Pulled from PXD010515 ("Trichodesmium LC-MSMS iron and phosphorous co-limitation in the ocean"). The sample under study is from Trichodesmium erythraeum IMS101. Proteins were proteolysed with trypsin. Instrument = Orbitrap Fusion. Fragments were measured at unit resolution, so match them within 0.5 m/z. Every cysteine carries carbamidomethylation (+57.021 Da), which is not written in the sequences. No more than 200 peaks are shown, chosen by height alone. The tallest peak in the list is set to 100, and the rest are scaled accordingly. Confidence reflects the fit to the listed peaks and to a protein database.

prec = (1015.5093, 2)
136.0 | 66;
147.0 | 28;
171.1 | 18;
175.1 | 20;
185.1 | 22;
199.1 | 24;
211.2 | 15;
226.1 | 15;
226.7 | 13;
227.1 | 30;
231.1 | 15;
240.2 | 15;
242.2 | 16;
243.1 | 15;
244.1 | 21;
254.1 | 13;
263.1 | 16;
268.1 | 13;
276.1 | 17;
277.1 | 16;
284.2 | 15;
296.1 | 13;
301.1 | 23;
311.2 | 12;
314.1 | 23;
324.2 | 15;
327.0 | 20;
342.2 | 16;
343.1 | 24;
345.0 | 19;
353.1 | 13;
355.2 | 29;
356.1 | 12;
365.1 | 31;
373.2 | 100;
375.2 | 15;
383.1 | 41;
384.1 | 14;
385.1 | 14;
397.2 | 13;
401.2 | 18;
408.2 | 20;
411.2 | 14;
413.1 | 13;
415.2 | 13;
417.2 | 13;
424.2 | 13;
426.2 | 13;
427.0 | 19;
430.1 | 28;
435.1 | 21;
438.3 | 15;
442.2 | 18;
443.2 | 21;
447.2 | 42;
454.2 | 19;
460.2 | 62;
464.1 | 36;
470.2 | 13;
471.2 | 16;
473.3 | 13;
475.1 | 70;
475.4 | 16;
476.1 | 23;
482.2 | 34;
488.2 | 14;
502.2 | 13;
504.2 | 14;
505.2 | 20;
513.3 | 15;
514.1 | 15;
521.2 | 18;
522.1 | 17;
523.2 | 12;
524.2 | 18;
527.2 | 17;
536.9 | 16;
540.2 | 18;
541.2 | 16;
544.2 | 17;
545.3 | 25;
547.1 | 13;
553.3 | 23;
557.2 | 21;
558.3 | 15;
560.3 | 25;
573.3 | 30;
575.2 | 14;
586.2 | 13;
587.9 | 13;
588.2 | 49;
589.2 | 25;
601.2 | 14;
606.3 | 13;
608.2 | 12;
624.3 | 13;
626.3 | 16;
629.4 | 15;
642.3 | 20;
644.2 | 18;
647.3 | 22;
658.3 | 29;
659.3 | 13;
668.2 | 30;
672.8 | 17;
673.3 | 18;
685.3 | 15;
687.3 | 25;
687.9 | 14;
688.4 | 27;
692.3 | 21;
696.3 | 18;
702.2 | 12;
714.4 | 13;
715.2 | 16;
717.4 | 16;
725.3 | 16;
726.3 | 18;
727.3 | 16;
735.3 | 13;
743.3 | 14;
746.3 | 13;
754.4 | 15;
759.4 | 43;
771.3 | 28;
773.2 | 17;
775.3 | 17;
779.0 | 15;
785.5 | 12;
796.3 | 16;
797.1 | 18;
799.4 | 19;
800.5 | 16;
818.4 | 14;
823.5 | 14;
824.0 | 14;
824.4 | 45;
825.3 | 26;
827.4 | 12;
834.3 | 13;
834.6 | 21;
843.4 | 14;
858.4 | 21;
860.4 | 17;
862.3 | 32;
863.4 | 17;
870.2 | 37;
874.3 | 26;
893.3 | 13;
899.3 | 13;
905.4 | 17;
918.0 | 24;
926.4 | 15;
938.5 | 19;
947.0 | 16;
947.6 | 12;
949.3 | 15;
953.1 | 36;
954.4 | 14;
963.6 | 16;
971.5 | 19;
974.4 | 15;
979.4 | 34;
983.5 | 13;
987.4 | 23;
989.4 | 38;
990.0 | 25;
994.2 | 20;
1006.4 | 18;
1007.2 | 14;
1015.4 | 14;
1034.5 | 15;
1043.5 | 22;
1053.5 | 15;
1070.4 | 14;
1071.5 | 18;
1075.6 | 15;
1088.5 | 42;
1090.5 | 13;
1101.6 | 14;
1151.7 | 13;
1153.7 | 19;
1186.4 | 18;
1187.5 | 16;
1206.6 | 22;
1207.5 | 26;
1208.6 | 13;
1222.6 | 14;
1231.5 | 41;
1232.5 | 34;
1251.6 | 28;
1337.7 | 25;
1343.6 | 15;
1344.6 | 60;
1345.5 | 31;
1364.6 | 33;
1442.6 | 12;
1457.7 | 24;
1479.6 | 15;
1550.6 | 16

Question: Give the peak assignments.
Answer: 147.0: y1 +K, 276.1: y2 +E, 373.2: y3 +P, 460.2: y4 +S, 573.3: y5 +L, 799.4: y7 +LI, 1043.5: y9 +ED, 1206.6: y10 +Y, 1343.6: y11 +H, 475.1: b4, 588.2: b5 +L, 687.3: b6 +V, 824.4: b7 +H, 987.4: b8 +Y, 1231.5: b10 +ED, 1344.6: b11 +L, 1457.7: b12 +I, 355.2: y3-H2O, 442.2: y4-H2O, 443.2: y4-NH3, 284.2: a3, 447.2: a4, 796.3: a7, 136.0: Imm-Y, 589.2: b5 isotope, 825.3: b7 isotope, 1232.5: b10 isotope, 1345.5: b11 isotope

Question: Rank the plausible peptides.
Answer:
  (-17.03)-QEAYLVHYEDLILSPEK - 99%

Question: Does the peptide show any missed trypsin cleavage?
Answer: It has none.